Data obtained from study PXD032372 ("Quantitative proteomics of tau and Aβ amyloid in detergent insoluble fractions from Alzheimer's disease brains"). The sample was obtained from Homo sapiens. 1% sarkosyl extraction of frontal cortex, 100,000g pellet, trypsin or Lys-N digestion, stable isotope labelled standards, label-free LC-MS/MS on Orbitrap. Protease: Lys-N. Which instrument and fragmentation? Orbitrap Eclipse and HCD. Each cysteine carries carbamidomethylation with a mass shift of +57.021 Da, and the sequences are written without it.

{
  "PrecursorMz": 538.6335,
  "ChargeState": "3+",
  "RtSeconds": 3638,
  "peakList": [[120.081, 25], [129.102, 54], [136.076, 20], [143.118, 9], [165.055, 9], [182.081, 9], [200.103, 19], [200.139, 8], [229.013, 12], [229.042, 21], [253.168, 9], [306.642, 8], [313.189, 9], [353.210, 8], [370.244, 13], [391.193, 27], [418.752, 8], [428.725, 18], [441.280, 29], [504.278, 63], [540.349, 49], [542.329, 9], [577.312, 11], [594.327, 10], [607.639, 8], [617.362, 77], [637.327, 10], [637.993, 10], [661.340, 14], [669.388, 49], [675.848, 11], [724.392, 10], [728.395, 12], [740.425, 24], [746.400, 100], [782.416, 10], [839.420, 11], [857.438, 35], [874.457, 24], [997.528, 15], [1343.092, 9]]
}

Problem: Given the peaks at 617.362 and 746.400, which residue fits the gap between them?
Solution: Gap 129.038: glutamate (E), residue mass 129.043.

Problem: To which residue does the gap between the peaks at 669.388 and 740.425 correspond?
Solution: Spacing 71.037 -> alanine (A), residue mass 71.037.

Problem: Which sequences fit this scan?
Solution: KQIAVEAQEILRTD
Probability: 99%
Could also be: none close

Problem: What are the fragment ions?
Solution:
b2-H2O^2+ 120.081
int(AQ) 200.103
int(QIA) 313.189
b3 370.244
y3 391.193
y7-H2O^2+ 428.725
b4 441.280
y4 504.278
b5 540.349
y5 617.362
b6 669.388
y6-H2O 728.395
b7 740.425
y6 746.400
y7-NH3 857.438
y7 874.457
b9 997.528

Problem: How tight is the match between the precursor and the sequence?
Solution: Theoretical m/z = 538.6334, thus error = +0.1 ppm.

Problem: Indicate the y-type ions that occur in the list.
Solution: y3, y4, y5, y6 and y7.